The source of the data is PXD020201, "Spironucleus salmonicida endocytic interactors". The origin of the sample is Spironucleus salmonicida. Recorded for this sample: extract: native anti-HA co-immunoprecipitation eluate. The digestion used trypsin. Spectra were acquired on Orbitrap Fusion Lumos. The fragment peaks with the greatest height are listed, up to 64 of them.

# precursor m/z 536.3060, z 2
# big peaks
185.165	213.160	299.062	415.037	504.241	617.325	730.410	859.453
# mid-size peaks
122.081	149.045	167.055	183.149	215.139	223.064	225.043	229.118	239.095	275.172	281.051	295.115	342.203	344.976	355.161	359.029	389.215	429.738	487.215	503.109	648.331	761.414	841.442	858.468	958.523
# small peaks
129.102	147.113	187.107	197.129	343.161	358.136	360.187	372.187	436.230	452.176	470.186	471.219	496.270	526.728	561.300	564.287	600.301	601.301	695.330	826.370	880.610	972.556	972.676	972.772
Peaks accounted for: y1-H2O = 129.102, y1 = 147.113, a2 = 185.165, b2 = 213.160, internal VE = 229.118, y2 = 275.172, b3 = 342.203, internal IDN = 343.161, internal DNQ = 358.136, y3-NH3 = 372.187, y3 = 389.215, internal IDNQ = 471.219, y4-NH3 = 487.215, y4 = 504.241, y5-NH3 = 600.301, y5 = 617.325, y6 = 730.410, y7-H2O = 841.442, y7 = 859.453, y8 = 958.523
Interpretation: LVEIIDNQK [confident, 99%]
PTMs: none | Monoisotopic mass: 1070.5972 Da | Explained intensity: 52% | Source protein: Uncharacterized protein (SS50377_14288, V6LM02) | Location: 286-294